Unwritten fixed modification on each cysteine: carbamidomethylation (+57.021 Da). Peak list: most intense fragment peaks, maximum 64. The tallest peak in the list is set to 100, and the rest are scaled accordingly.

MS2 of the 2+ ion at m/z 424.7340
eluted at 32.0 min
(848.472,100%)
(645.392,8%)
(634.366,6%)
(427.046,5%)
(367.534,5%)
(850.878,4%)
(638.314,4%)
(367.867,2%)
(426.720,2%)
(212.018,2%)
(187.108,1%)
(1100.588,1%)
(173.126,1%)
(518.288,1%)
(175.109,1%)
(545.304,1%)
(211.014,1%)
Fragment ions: a2 at 187.108, y5 at 634.366
Best candidate: DVFRSPK - 60%
Measured neutral mass: 847.453 Da

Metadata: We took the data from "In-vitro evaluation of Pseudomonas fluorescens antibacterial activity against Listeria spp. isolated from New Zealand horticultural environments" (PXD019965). The sample was prepared from Pseudomonas fluorescens. Digest: trypsin. Run on TripleTOF 6600.